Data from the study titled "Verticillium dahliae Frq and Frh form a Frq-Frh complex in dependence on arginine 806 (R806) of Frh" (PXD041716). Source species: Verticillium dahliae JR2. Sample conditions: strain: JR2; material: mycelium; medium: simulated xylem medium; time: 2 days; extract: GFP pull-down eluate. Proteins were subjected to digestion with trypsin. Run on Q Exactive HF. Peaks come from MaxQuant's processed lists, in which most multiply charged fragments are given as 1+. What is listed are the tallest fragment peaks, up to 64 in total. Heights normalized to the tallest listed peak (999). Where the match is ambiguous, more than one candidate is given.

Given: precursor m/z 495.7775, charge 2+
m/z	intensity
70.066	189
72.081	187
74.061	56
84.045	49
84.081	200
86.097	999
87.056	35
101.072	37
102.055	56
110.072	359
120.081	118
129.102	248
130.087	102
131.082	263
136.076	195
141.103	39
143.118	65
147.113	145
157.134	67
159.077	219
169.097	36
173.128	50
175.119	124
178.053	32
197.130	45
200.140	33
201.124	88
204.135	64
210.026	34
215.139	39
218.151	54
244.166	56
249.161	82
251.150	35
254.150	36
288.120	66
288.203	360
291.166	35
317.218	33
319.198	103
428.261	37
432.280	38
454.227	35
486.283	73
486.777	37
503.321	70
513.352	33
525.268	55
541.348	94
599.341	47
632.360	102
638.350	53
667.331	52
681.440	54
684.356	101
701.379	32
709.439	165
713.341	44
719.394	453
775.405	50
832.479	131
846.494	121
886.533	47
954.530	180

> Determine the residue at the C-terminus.
Lysine, i.e. K.

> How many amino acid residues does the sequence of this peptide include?
Residues: 10.

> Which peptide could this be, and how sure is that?
SAISEALTAK
Estimated confidence: 0.99

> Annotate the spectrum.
{"147.11": "y1", "218.15": "y2", "319.20": "y3", "432.28": "y4", "503.32": "y5", "632.36": "y6", "719.39": "y7", "832.48": "y8", "159.08": "b2", "129.10": "y1-H2O", "130.09": "y1-NH3", "200.14": "y2-H2O", "201.12": "y2-NH3", "701.38": "y7-H2O", "254.15": "b3-H2O", "131.08": "a2", "244.17": "a3", "486.78": "p-H2O(2+)", "197.13": "int LT-H2O", "215.14": "int LT", "288.12": "int SEA", "74.06": "immonium T", "84.05": "immonium E-H2O", "84.08": "immonium K-NH3", "86.10": "immonium L/I", "102.06": "immonium E"}

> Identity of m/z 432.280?
mz=432.280; ion=y4; description=the last 4 residues (LTAK), charge 1+

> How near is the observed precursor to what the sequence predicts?
The theoretical value, m/z 495.7769, yields a relative error of +1.1 ppm.